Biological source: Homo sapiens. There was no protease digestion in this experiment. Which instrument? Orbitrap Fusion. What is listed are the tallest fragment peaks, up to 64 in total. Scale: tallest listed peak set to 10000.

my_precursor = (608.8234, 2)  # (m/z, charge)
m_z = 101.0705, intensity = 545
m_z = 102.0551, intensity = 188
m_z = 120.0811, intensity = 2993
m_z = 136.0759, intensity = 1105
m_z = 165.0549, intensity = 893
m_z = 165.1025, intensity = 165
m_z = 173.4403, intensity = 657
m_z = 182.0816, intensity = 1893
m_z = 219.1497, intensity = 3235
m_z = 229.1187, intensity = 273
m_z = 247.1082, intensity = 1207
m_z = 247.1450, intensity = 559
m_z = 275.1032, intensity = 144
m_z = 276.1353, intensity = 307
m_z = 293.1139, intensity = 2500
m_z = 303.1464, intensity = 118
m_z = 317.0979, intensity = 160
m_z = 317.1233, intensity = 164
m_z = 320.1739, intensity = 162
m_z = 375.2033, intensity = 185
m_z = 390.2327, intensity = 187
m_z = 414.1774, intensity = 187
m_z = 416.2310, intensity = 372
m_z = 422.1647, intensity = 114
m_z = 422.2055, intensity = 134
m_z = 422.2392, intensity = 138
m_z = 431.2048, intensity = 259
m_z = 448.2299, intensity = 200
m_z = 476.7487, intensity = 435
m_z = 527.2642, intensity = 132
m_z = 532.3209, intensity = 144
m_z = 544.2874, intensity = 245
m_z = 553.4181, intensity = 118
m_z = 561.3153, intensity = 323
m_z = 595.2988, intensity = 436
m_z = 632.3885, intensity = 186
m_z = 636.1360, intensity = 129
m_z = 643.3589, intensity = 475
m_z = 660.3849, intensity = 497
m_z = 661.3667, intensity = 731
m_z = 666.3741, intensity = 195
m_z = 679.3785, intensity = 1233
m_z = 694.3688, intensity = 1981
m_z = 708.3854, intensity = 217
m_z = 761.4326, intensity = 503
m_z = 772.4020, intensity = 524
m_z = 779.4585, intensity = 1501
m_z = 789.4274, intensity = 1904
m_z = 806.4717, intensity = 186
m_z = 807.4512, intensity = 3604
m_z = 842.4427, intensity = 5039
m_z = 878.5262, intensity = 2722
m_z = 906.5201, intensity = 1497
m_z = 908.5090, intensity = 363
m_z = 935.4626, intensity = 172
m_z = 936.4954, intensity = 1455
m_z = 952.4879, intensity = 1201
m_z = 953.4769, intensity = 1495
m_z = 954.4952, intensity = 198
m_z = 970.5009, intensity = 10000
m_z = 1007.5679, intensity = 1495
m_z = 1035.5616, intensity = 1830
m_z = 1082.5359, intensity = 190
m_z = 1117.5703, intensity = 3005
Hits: {"VFQYRLVEY": "99%"}
Mods: none | Molecular formula: C59H85N13O15 | Calculated monoisotopic mass: 1215.6288 Da | Bonds covered: 8 of 8 | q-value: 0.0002 | Source protein: Smad nuclear-interacting protein 1 (SNIP1, Q8TAD8) | Position in protein: 305-313 | Organism: Homo sapiens | Order not shown by the fragments: none
Peak annotations:
* 970.5009 = y7+
* 842.4427 = y6+
* 807.4512 = b6+
* 219.1497 = a2+
* 1117.5703 = y8+
* 120.0811 = Imm-F
* 878.5262 = a7+
* 293.1139 = y2-H2O+
* 694.3688 = b5+
* 182.0816 = y1+
* 1035.5616 = b8+
* 779.4585 = a6+
* 906.5201 = b7+
* 953.4769 = y7-NH3+
* 1007.5679 = a8+
* 679.3785 = y5+
* 952.4879 = y7-H2O+
* 136.0759 = Imm-Y
* 661.3667 = y5-H2O+
* 247.1450 = b2+
* 101.0705 = Imm-Q
* 595.2988 = FQYR internal
* 476.7487 = y7-H2O++
* 561.3153 = QYRL internal
* 276.1353 = FQ internal
* 229.1187 = VE internal
* 448.2299 = QYR internal
* 666.3741 = a5+
* 102.0551 = Imm-E
* 375.2033 = b3+
* 320.1739 = YR internal